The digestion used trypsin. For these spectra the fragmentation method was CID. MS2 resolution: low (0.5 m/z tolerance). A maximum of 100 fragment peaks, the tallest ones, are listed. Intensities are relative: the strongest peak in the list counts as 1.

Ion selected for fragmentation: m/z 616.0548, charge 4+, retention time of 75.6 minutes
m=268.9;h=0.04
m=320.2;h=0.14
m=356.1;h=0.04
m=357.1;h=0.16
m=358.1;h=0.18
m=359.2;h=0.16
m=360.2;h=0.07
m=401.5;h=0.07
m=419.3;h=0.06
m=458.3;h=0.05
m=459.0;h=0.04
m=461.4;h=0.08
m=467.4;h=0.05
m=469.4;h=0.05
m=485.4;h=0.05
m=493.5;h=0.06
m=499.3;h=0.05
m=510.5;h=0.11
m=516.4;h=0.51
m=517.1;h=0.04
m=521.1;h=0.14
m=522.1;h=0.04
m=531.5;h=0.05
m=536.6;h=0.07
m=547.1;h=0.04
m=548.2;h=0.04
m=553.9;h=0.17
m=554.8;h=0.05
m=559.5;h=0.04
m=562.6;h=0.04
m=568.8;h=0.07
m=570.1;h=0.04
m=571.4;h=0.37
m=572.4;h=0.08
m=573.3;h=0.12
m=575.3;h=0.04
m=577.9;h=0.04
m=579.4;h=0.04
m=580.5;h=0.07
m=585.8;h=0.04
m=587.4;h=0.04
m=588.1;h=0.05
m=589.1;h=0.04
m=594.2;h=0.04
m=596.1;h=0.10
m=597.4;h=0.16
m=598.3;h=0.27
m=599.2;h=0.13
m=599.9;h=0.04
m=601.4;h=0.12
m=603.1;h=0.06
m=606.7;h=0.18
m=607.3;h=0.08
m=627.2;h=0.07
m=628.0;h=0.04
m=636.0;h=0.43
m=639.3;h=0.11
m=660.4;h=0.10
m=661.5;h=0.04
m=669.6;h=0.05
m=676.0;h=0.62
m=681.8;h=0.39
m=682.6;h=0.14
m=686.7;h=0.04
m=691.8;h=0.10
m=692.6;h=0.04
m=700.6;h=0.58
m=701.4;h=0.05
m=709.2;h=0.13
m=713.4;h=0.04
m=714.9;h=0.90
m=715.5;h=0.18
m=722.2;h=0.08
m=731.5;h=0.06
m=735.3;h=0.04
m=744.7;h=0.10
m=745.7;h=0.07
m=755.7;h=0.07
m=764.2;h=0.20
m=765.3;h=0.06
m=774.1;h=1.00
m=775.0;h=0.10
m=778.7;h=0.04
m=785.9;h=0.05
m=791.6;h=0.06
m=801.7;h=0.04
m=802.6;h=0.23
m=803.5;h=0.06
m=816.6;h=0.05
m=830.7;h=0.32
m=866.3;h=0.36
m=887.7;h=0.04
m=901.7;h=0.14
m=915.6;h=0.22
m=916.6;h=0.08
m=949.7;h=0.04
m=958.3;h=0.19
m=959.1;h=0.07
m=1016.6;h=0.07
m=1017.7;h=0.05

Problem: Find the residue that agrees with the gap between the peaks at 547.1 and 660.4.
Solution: They sit 113.3 apart, and that matches leucine or isoleucine (L/I) (residue mass 113.1).

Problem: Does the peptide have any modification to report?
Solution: Modifications to report: none.

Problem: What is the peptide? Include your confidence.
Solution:
  DGFVQIAAIFEETANNEKEHAK: 99%

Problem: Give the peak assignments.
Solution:
y(10)++	571.4
y(11)++	636.0
y(12)++	700.6
y(13)++	774.1
y(13)+++	516.4
y(14)++	830.7
y(15)++	866.3
y(16)++	901.7
y(17)++	958.3
y(17)+++	639.3
y(18)+++	681.8
y(19)+++	714.9
b(3)	320.2
b(5)	547.1
b(6)	660.4
b(7)	731.5
b(8)	802.6
b(9)	915.6
b(6) isotope	661.5
b(8) isotope	803.5
b(9) isotope	916.6